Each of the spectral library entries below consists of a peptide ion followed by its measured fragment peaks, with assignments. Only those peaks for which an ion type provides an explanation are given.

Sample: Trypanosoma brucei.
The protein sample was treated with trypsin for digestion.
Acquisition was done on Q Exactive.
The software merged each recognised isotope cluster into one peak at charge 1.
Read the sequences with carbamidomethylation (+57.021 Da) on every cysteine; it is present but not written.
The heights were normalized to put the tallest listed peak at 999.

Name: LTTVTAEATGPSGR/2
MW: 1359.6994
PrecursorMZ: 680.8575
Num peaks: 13
175.119 253 y1+
197.128 163 b2-H2O+
230.114 68 internal ATG
298.177 343 b3-H2O+
416.223 49 y4+
473.247 210 y5+
574.293 153 y6+
645.335 463 y7+
774.376 438 y8+
845.413 647 y9+
946.458 999 y10+
1045.535 201 y11+
1146.561 150 y12+
Confidence in the match: confident, 99%

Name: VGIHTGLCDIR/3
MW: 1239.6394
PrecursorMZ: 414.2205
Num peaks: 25
110.072 470 imm. H
129.103 154 a2+
133.043 69 imm. C(cam)
143.118 148 internal GI-CO
157.097 40 b2+
158.092 42 y1-NH3+
171.113 54 internal GI
175.119 364 y1+
201.124 78 internal DI-CO
229.119 73 internal DI
239.114 88 internal HT
251.151 43 internal IH
271.174 51 y2-NH3+
288.203 999 y2+
308.172 160 internal GIH
403.230 100 y3+
409.222 80 internal GIHT
547.301 37 b6-H2O+
563.262 172 y4+
571.288 149 y10++
676.344 36 y5+
733.365 306 y6+
834.415 387 y7+
971.475 282 y8+
1123.568 94 y10-H2O+
Confidence in the match: confident, 99%

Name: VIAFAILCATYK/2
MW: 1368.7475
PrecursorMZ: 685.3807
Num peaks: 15
120.081 326 imm. F
129.103 192 y1-H2O+
130.087 156 y1-NH3+
136.076 160 imm. Y
147.113 353 y1+
185.165 999 a2+
213.160 612 b2+
284.197 325 b3+
290.150 151 internal AFA
642.292 244 y5+
755.377 329 y6+
868.466 461 y7+
939.498 444 y8+
1086.568 339 y9+
1157.605 731 y10+
Confidence in the match: confident, 99%

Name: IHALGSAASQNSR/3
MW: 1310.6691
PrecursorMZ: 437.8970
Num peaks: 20
101.072 175 imm. Q
110.072 392 imm. H
158.092 106 y1-NH3+
175.119 386 y1+
216.099 118 internal GSA
251.150 245 b2+
262.152 134 y2+
322.187 204 b3+
376.194 468 y3+
486.245 88 y4-H2O+
487.225 172 y4-NH3+
504.253 368 y4+
561.316 226 b6-H2O+
574.258 91 y5-NH3+
579.322 180 b6+
591.284 999 y5+
632.353 303 b7-H2O+
644.305 169 y6-H2O+
650.363 305 b7+
662.322 267 y6+
Confidence in the match: confident, 99%

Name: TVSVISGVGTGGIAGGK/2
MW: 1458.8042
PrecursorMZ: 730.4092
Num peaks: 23
129.066 46 internal AG
129.103 502 y1-H2O+
130.086 65 y1-NH3+
147.113 244 y1+
173.129 795 a2+
187.108 159 y2-NH3+
201.124 634 b2+
216.099 80 internal GTG
261.156 120 y3+
270.145 576 b3-H2O+
273.118 232 internal GTGG
288.156 259 b3+
332.193 238 y4+
359.231 34 a4+
369.214 471 b4-H2O+
387.220 87 b4+
559.321 61 y7+
660.367 76 y8+
717.390 727 y9+
816.454 129 y10+
873.478 332 y11+
960.510 999 y12+
1073.596 458 y13+
Confidence in the match: confident, 99%

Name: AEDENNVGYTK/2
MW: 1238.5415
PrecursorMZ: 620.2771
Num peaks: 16
102.055 231 imm. E
129.103 999 y1-H2O+
130.086 52 y1-NH3+
136.076 24 imm. Y
147.113 134 y1+
173.092 497 a2+
201.087 306 b2+
230.151 30 y2-H2O+
248.161 216 y2+
316.114 93 b3+
411.225 32 y3+
468.245 367 y4+
567.315 91 y5+
681.351 55 y6+
795.396 160 y7+
924.443 43 y8+
Confidence in the match: confident, 99%